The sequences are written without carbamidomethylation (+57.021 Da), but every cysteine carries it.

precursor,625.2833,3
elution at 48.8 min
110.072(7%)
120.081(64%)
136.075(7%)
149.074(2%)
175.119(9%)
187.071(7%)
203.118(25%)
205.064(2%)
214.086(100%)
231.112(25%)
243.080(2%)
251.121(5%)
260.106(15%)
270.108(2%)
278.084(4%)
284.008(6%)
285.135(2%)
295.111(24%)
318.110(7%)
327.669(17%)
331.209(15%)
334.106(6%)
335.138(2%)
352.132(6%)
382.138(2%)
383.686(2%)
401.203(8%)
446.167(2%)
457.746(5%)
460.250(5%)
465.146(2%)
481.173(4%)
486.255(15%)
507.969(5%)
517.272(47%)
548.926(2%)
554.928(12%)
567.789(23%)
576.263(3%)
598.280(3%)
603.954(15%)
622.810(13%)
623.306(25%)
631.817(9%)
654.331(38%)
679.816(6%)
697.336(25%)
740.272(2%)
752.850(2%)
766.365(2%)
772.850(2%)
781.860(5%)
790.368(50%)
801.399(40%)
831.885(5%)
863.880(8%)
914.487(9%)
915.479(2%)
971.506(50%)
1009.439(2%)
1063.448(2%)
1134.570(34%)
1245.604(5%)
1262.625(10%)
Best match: FM[+15.9949]GEMQYGLFHGEGVR 99%
Elemental formula: C83H120N22O24S2
Bonds covered: 14 of 15
Taxon: Homo sapiens
Stretches of unproven order: G14-V15
Peak identities: y(1)+ = 175.119, y(3)+ = 331.209, y(4)+ = 460.250, y(5)+ = 517.272, y(6)+ = 654.331, y(6)++ = 327.669, y(7)+ = 801.399, y(7)++ = 401.203, y(8)+ = 914.487, y(8)++ = 457.746, y(9)+ = 971.506, y(9)++ = 486.255, y(10)+ = 1134.570, y(10)++ = 567.789, y(11)+ = 1262.625, y(11)++ = 631.817, y(12)++ = 697.336, y(14)++ = 790.368, y(15)++ = 863.880, y(15)+++ = 576.263, b(2)+ = 295.111, b(3)+ = 352.132, b(4)+ = 481.173, b(6)+ = 740.272, y(11)-NH3+ = 1245.604, y(11)-H2O++ = 622.810, y(11)-NH3++ = 623.306, y(13)-H2O++ = 752.850, y(14)-NH3++ = 781.860, y(15)-CH4SO++ = 831.885, b(2)-CH4SO+ = 231.112, b(9)-CH4SO+ = 1009.439, precursor-CH4SO+++ = 603.954, int. GE = 187.071, int. M[+15.9949]G = 205.064, int. MQ = 260.106, int. FH = 285.135, int. GEM = 318.110, int. M[+15.9949]GE = 334.106, int. GEMQ = 446.167, int. M[+15.9949]GEM = 465.146, imm(H) = 110.072, imm(F) = 120.081, imm(Y) = 136.075

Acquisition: Organism of origin: Homo sapiens. Proteolytic enzyme: trypsin. MS/MS fragmentation: HCD.